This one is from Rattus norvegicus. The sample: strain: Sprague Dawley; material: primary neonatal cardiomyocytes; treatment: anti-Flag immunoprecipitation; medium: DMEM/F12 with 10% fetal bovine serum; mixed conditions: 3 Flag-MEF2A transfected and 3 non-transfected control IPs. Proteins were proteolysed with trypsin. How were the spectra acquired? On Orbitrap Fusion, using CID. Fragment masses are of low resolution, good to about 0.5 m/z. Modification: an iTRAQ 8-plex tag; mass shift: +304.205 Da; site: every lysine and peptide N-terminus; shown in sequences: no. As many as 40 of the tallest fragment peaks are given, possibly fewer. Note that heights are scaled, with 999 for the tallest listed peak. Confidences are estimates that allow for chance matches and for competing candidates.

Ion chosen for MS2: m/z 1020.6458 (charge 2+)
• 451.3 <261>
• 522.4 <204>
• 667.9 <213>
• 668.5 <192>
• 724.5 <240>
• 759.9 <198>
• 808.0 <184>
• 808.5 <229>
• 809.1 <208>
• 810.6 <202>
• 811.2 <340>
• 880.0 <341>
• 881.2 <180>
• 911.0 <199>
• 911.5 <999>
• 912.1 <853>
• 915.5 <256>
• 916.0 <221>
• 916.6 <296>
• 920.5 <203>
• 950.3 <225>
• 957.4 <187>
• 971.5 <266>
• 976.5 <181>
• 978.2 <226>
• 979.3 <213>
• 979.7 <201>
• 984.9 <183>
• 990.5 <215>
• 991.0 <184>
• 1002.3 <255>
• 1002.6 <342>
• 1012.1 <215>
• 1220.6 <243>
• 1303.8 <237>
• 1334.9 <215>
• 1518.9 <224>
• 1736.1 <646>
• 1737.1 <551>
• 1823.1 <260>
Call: KLEAAAAALAAK (0.99)
Modified residues: only the fixed ones | Formula: C71[13C]21H162N23[15N]3O24 | Error: -4.9 ppm | Explained intensity: 20% | Cleavages seen: 7 of 11 | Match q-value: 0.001
Fragment ions: 451.3 = y1 | 522.4 = y2 | 990.5 = y8 | 1303.8 = y11 | 979.7 = b3 | 1334.9 = b8 | 667.9 = b8++ | 724.5 = b9++ | 1518.9 = b10 | 759.9 = b10++